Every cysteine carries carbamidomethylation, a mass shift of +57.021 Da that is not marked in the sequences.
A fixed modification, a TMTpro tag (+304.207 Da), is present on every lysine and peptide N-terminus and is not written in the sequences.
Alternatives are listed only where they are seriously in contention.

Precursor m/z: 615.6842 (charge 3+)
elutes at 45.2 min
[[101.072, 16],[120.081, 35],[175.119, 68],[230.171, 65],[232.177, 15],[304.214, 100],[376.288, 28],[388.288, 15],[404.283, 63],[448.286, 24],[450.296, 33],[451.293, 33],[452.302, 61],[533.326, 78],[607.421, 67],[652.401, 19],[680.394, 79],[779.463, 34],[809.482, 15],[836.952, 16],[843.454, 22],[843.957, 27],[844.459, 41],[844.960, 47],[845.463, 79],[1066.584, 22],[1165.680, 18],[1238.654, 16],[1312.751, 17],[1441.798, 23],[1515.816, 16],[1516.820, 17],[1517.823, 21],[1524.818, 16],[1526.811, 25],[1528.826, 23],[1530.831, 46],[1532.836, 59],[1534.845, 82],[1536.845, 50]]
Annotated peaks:
175.119 → y1 +R
607.421 → y2 +K
304.214 → y2²⁺
809.482 → y4 +SD
1066.584 → y6 +QE
404.283 → b1 +V
533.326 → b2 +E
680.394 → b3 +F
779.463 → b4 +V
376.288 → a1
652.401 → a3
101.072 → imm(Q)
120.081 → imm(F)
Putative peptide: VEFVQESDKR, 0.99
PTMs: only the fixed ones
Elemental formula: C69[13C]14H135N17[15N]4O25
Calculated mass: 1844.0289 Da
Precursor error: +1.0 ppm
Bond coverage: 7 of 9
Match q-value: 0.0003
Measured neutral mass: 1844.031 Da
Order taken from the database: Q5-E6, S7-D8

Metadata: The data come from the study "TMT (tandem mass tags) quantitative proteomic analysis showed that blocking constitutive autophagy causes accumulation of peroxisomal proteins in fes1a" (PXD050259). Source organism: Arabidopsis thaliana. Nine-day-old seedlings were lysed in SDT buffer, digested with trypsin by FASP, and 100 µg peptides per sample were TMT-labelled. The pooled peptides were fractionated and analysed by LC-MS/MS on a Q Exactive HF. The sample: material: seedlings; medium: MS solid medium. Digestion: trypsin. Instrument = Q Exactive HF; fragmentation = HCD.